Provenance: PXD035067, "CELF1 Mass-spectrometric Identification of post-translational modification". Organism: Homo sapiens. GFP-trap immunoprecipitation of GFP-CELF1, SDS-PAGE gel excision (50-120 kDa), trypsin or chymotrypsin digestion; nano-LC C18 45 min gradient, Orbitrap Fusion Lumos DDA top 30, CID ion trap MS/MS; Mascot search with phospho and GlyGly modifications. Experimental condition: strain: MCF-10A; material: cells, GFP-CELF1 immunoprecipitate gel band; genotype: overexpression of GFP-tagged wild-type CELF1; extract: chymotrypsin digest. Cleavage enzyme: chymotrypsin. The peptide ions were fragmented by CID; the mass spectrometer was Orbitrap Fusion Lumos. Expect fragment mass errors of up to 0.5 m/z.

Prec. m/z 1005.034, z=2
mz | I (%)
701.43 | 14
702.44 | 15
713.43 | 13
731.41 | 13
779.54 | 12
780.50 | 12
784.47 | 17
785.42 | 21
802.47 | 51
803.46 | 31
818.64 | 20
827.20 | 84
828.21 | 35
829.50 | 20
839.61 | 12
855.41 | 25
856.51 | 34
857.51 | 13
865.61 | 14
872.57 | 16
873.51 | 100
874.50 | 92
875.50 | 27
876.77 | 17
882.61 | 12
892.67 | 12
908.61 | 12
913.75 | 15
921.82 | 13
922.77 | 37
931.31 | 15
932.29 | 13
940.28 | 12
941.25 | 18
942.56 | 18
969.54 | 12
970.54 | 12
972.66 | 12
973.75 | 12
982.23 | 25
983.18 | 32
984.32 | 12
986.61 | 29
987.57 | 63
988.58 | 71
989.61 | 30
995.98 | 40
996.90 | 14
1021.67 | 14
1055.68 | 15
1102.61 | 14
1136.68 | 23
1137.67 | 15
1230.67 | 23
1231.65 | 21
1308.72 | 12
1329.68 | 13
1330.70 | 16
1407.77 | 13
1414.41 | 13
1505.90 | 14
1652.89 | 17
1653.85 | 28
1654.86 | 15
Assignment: TGVVPILVELDGDVNGHKF
P(correct): 0.99
Other contenders: none
Modified residues: none
Chemical formula: C91H145N23O28
Theoretical neutral mass: 2008.0629 Da
Share of listed intensity explained: 42%
Bonds covered: 10 of 18
Neutral mass: 2008.053 Da
Order not shown by the fragments: T1-V3, P5-L7, G12-D13, N15-K18
Fragment ions:
701.43 → y6
779.54 → b8
827.20 → y15++
855.41 → y8-H2O
856.51 → y8-NH3
857.51 → y8-NH3 iso1
873.51 → y8
876.77 → y16++
908.61 → b9
922.77 → b18++
988.58 → y9
989.61 → y9 iso1
995.98 → p-H2O++
1021.67 → b10
1136.68 → b11
1137.67 → b11 iso1
1230.67 → y11
1231.65 → y11 iso1
1308.72 → b13
1329.68 → y12
1407.77 → b14
1652.89 → y15